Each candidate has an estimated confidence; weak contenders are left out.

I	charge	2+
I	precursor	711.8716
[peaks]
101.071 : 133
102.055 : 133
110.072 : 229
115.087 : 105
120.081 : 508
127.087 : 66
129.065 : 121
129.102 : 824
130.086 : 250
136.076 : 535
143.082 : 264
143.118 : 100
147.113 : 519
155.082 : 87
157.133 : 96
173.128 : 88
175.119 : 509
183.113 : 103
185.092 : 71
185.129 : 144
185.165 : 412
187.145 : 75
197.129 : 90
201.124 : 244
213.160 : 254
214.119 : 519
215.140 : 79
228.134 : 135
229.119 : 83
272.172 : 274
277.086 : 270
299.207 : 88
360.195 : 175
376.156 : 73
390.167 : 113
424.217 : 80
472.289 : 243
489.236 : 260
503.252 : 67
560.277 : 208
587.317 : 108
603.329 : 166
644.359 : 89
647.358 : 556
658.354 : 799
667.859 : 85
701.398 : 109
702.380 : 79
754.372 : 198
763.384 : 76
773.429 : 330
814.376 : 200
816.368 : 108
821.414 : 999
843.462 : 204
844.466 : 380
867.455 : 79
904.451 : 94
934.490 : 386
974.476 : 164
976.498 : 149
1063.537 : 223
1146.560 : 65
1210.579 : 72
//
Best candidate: IVM[Oxidation]ELYADTVPR
Assignment confidence: very strong, 99%
Modified residues: oxidation on M3
Elemental formula: C63H103N15O20S
Calculated monoisotopic mass: 1421.7225 Da
Error: +4.4 ppm
Explained intensity: 39%
Bond coverage: 9 of 11
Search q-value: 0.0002
Species: Trypanosoma brucei
Annotation: 102.055 imm. E | 136.076 imm. Y | 175.119 y1 | 185.165 a2 | 213.160 b2 | 272.172 y2 | 360.195 b3 | 376.156 int(VM[Oxidation]E) | 390.167 int(M[Oxidation]EL) | 472.289 y4 | 489.236 b4 | 587.317 y5 | 658.354 y6 | 821.414 y7 | 934.490 y8 | 1063.537 y9 | 1210.579 y10

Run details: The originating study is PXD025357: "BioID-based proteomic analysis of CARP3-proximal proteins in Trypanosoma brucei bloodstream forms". The origin of the sample is Trypanosoma brucei. The proteins had been digested by trypsin. These spectra were measured on Q Exactive. Fragment m/z values are singly charged equivalents where a charge could be assigned, and as recorded otherwise.